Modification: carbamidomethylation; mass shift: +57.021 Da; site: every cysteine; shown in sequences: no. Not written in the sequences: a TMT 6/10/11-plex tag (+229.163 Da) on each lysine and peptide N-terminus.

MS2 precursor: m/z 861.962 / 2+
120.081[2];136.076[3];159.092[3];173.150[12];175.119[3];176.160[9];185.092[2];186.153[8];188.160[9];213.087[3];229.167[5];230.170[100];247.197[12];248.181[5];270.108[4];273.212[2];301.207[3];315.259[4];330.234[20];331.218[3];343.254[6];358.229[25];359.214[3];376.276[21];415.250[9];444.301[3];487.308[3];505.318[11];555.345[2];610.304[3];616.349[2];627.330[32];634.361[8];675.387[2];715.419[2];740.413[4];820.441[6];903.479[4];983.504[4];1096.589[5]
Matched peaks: 136.08: Y immonium, 159.09: W immonium, 185.09: int. PD-CO, 213.09: int. PD, 230.17: intact tag, 270.11: int. GPD, 330.23: a1, 358.23: b1, 376.28: y1, 415.25: b2, 487.31: y2-H2O, 505.32: y2, 610.30: b4-NH3, 616.35: y3-H2O, 627.33: b4, 634.36: y3, 740.41: b5, 820.44: y4, 903.48: b6, 983.50: y5, 1096.59: y6
Rank 1: QGPDLYWEEK (secure, 99%)
Formula: C74[13C]8H121N15[15N]2O23 | Calculated monoisotopic mass: 1721.9030 Da | Measured neutral mass: 1721.909 Da | Peptide ends: one end was not made by the enzyme | Order not fixed by the main ion series: P3-D4

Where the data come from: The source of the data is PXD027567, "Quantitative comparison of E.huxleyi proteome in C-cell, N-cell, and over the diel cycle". Species of origin: Emiliania huxleyi. The digestion used trypsin. Acquisition details: instrument Q Exactive HF, fragmentation HCD.